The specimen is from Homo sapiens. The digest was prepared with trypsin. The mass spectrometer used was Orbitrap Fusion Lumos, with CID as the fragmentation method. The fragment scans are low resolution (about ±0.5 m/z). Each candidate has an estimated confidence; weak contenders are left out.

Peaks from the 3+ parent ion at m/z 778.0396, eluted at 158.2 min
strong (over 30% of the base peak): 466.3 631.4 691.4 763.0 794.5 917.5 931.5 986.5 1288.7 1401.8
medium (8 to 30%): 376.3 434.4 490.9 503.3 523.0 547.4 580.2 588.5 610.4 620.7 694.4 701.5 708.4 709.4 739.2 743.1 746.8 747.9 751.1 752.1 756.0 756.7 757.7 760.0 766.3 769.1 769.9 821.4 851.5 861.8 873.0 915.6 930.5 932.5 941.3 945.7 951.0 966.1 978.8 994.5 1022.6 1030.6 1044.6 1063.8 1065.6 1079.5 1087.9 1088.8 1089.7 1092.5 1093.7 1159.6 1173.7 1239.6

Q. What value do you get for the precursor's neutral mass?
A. Computed: 2331.097 Da. Method: (m/z − 1.00728) × 3.

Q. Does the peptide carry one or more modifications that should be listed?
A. Yes, the peptide carries a TMT 6/10/11-plex tag on the N-terminus and carbamidomethylation on C3.

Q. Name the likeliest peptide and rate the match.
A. [+229.1629]-DWC[+57.0215]PELEELHYQAAWR
Chance of being right: 99%

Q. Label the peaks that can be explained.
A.
| m/z | ion |
|---|---|
| 466.3 | y7^2+ |
| 503.3 | y4 |
| 523.0 | y8^2+ |
| 631.4 | y5 |
| 691.4 | b3 |
| 701.5 | b9^2+ |
| 708.4 | y11^2+ |
| 769.9 | b10^2+ |
| 794.5 | y6 |
| 821.4 | y13^2+ |
| 851.5 | b11^2+ |
| 915.6 | b12^2+ |
| 917.5 | b5 |
| 931.5 | y7 |
| 932.5 | y7 iso1 |
| 951.0 | b13^2+ |
| 986.5 | b14^2+ |
| 994.5 | y15^2+ |
| 1030.6 | b6 |
| 1044.6 | y8 |
| 1079.5 | b15^2+ |
| 1159.6 | b7 |
| 1173.7 | y9 |
| 1288.7 | b8 |
| 1401.8 | b9 |

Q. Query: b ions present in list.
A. b3, b5, b6, b7, b8, b9, b10, b11, b12, b13, b14 and b15.